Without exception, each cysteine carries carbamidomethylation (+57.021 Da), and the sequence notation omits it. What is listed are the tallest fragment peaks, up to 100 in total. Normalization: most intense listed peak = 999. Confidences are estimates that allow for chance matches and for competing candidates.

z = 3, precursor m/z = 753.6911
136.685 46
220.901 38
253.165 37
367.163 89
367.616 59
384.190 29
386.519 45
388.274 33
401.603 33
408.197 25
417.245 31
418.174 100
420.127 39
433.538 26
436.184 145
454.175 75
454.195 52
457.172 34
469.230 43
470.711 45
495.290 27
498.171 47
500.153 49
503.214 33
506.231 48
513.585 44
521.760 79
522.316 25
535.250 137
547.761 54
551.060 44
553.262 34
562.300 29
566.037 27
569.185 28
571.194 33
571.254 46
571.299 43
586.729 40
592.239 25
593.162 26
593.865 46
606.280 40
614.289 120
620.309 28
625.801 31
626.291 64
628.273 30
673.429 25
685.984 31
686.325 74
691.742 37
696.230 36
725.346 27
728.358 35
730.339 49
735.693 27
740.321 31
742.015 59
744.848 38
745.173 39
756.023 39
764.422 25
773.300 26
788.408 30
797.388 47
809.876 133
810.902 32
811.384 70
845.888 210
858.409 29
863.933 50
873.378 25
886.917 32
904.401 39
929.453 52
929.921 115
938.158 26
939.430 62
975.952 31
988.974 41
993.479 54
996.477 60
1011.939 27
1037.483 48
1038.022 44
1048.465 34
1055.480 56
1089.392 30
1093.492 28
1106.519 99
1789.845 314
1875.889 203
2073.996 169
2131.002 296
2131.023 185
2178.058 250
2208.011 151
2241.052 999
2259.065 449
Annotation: 417.25 [y4], 1106.52 [y10], 728.36 [y13 2+ +VE[Cation:Na]V], 809.88 [y14 2+ +Y], 1875.89 [y17 +SVA], 988.97 [y18 2+ +T], 2074.00 [y19 +P], 1037.48 [y19 2+], 2131.00 [y20 +G], 384.19 [b4], 929.45 [y17-H2O 2+], 929.92 [y17-NH3 2+], 367.16 [b4-NH3], 454.20 [b5-NH3], 553.26 [b6-NH3], 2259.07 [p]
Proposed sequence: QGPTSVAYVEVNNNSM[Oxidation]LNVGK and a sodium ion in place of a proton (+21.982 Da), position not fixed by the fragments
How sure: 0.25
Next best: none found
Measured neutral mass: 2258.051 Da

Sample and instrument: Digestion: trypsin. Acquisition: CID on timsTOF Pro.